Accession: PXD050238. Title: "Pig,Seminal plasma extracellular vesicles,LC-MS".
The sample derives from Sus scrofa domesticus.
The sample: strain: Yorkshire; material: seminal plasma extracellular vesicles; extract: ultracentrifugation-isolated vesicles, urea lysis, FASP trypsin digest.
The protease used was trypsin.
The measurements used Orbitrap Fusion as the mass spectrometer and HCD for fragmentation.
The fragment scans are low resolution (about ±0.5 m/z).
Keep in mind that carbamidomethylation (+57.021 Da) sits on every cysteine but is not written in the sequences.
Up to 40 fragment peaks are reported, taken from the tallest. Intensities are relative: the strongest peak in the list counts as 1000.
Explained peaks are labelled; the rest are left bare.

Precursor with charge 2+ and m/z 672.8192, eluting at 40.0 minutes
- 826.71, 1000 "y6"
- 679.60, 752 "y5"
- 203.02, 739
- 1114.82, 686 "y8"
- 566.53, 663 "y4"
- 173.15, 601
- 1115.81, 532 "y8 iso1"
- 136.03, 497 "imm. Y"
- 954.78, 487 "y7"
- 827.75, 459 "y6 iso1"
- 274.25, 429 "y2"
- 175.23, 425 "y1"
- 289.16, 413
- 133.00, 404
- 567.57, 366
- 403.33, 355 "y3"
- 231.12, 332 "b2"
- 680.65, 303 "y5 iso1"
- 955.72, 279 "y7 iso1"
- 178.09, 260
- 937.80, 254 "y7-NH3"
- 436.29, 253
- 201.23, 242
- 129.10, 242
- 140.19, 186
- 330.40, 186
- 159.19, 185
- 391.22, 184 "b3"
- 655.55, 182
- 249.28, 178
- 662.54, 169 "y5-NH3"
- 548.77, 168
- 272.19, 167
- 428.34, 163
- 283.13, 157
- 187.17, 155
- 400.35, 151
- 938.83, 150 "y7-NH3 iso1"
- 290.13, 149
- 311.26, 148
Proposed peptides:
1. TECQFLYEVR, probability 0.99
Chemical formula: C59H89N15O19S
Precursor error: +4.4 ppm
Intensity explained: 58%
Bonds covered: 8 of 9
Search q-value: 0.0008
Protein match: Guanylyl cyclase C (GUCY2C, P55204)
Residues: 975-984
Taxon: Sus scrofa
Measured neutral mass: 1343.624 Da
Residues whose order the peaks leave open: T1-E2